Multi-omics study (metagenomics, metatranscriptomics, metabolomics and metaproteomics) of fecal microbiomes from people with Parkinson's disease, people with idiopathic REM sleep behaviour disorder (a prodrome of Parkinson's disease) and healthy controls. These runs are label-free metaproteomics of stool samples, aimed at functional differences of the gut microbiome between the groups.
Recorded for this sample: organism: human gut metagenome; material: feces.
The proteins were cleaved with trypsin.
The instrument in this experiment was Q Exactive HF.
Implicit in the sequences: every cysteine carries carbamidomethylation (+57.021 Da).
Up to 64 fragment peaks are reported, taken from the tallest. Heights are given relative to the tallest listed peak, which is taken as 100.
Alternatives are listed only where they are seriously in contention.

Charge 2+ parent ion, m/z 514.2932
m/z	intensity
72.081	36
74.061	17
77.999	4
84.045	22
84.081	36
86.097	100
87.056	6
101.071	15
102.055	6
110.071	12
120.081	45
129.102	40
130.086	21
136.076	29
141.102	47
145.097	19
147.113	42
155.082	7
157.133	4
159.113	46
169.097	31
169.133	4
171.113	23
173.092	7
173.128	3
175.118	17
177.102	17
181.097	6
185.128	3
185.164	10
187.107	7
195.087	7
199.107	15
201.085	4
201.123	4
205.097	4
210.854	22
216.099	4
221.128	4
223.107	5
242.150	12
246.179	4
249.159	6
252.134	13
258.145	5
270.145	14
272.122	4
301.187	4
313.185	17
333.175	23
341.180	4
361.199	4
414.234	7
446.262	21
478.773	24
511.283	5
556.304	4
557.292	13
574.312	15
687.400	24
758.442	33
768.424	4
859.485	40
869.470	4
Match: APTAIQIGEK
Confidence: very strong
Modifications: none
Cleavages seen: 8 of 9
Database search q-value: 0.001
Precursor neutral mass: 1026.572 Da
Order taken from the database: G8-E9
Assigned peaks:
72.081	36	?
74.061	17	T immonium
77.999	4	?
84.045	22	E-H2O immonium
84.081	36	K-NH3 immonium
86.097	100	L/I immonium
87.056	6	?
101.071	15	Q immonium
102.055	6	E immonium
110.071	12	?
120.081	45	?
129.102	40	y1-H2O
130.086	21	y1-NH3
136.076	29	?
141.102	47	a2
145.097	19	TA-CO internal
147.113	42	y1
155.082	7	TA-H2O internal
157.133	4	AI-CO internal
159.113	46	?
169.097	31	b2
169.133	4	?
171.113	23	IG internal
173.092	7	TA internal
173.128	3	?
175.118	17	?
177.102	17	?
181.097	6	PT-H2O internal
185.128	3	AI internal
185.164	10	?
187.107	7	?
195.087	7	?
199.107	15	PT internal
201.085	4	?
201.123	4	?
205.097	4	?
210.854	22	?
216.099	4	?
221.128	4	?
223.107	5	?
242.150	12	a3
246.179	4	?
249.159	6	?
252.134	13	b3-H2O
258.145	5	y2-H2O
270.145	14	b3
272.122	4	?
301.187	4	?
313.185	17	a4
333.175	23	y3
341.180	4	b4
361.199	4	?
414.234	7	TAIQ internal
446.262	21	y4
478.773	24	y9^2
511.283	5	PTAIQ internal
556.304	4	y5-H2O
557.292	13	y5-NH3
574.312	15	y5
687.400	24	y6
758.442	33	y7
768.424	4	?
859.485	40	y8
869.470	4	?